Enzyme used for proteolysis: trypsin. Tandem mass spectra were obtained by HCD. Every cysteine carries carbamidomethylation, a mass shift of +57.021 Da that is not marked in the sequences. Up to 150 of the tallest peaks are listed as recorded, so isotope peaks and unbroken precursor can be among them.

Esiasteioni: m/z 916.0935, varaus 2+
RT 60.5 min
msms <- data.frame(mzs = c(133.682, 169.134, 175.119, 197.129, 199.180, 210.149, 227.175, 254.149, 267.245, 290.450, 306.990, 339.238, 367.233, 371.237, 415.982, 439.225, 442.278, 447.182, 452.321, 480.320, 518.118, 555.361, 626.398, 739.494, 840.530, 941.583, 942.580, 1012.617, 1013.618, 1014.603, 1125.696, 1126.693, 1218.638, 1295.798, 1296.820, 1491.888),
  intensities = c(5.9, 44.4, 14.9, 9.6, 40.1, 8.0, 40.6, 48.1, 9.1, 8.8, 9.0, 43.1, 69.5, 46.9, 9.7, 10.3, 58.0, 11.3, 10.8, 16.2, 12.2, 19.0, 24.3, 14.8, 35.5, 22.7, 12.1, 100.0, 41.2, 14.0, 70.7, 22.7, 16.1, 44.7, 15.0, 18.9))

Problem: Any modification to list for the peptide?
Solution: None to report.

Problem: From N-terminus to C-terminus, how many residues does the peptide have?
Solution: The peptide has 18 residues.

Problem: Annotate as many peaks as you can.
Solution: 175.119 y1 +R; 371.237 y3 +PV; 442.278 y4 +A; 555.361 y5 +I; 626.398 y6 +A; 840.530 y8 +TL; 941.583 y9 +T; 1012.617 y10 +A; 1125.696 y11 +I; 1295.798 y13 +GL; 227.175 b2 +LI; 199.180 a2; 169.134 int(PV-CO); 197.129 int(PV); 254.149 int(PVG); 367.233 int(LPVG); 480.320 int(PVGLI); 942.580 y9 iso1; 1013.618 y10 iso1; 1126.693 y11 iso1

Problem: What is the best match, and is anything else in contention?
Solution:
1. LILPVGLIATTLAIAPVR [high]